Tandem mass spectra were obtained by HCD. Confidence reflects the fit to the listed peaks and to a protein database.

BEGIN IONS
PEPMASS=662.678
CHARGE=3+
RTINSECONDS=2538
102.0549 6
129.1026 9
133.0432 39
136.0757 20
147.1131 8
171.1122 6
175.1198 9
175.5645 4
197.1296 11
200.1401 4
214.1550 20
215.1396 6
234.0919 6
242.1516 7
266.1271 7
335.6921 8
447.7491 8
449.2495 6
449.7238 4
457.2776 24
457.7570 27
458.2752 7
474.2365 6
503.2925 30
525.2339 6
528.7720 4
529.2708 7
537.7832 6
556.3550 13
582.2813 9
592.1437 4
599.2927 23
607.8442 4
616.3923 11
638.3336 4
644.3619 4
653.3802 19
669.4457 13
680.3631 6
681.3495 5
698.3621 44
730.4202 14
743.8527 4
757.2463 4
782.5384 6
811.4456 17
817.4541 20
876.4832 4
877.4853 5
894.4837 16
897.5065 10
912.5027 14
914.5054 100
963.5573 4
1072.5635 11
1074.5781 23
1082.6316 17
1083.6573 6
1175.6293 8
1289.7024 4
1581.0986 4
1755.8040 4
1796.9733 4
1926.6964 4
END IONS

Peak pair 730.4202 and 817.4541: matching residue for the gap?
It works out to 87.0339, which fits serine (S) (residue mass 87.0320).

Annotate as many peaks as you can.
- 914.5054: y9
- 698.3621: b6
- 133.0432: imm. C(cam)
- 503.2925: y5
- 457.7570: y9(2+)
- 599.2927: b5
- 817.4541: y8
- 136.0757: imm. Y
- 811.4456: b7
- 894.4837: b8-H2O
- 912.5027: b8
- 730.4202: y7
- 197.1296: int. LT-H2O
- 175.1198: y1
- 447.7491: b8-H2O(2+)
- 266.1271: b2
- 215.1396: int. LT
- 171.1122: int. LG
- 474.2365: int. VLTC(+57.02)
- 528.7720: y10-H2O(2+)

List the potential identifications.
QHLGYVLTC(+57.02)PSNLGTGLR
Assignment confidence: 0.98

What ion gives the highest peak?
You are looking at y9 at m/z 914.5054, which corresponds to the last 9 residues (PSNLGTGLR), charge 1+.

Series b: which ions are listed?
b2, b5, b6, b7 and b8.

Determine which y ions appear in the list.
y1, y5, y7, y8 and y9.

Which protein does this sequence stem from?
Creatine kinase M-type (CKM, P06732), residues 275 to 292.